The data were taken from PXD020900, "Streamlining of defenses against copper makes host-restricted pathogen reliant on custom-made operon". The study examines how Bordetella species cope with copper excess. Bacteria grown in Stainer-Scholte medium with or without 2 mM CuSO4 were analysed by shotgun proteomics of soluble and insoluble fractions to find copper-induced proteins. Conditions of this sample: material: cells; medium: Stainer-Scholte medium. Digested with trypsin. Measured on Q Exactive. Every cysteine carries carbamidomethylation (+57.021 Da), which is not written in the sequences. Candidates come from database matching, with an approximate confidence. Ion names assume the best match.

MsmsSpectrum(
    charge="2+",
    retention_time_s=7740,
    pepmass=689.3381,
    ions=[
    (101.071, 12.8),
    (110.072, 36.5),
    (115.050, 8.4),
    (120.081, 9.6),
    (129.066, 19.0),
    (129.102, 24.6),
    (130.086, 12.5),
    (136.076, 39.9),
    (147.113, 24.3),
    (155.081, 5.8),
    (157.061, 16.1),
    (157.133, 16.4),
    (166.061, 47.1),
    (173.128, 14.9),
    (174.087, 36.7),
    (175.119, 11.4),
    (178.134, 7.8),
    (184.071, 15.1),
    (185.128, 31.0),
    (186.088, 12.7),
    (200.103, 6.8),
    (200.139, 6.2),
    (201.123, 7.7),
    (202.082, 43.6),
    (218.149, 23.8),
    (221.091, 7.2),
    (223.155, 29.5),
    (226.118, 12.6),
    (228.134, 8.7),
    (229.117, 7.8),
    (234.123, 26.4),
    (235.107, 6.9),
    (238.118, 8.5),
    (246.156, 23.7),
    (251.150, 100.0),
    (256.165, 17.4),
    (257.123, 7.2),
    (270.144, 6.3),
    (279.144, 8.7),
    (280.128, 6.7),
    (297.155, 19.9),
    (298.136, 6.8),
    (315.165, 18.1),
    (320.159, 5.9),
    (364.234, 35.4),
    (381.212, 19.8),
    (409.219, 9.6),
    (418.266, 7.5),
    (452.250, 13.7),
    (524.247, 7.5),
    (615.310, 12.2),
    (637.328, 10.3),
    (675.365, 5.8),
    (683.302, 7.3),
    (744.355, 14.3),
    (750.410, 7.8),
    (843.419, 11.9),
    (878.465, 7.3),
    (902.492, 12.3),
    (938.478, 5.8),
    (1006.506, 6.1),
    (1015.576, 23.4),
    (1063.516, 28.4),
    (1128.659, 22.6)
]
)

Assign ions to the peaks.
129.102 [y1-H2O], 130.086 [y1-NH3], 136.076 [imm. Y], 147.113 [y1], 174.087 [a2], 184.071 [b2-H2O], 200.139 [y2-H2O], 201.123 [y2-NH3], 202.082 [b2], 218.149 [y2], 297.155 [b3-H2O], 298.136 [b3-NH3], 315.165 [b3], 320.159 [GYV internal], 381.212 [y3], 452.250 [y4], 615.310 [y5], 744.355 [y6], 843.419 [y7], 1063.516 [y9]

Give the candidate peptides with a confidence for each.
- NSIGYVEYAYAK - near certain, 99%
Probably co-isolated: IHIINLEQTVAK (2+, m/z 689.90): 251.150 [b2], 364.234 [b3], 418.266 [y4], 675.365 [y6], 902.492 [y8], 1015.576 [y9], 1128.659 [y10]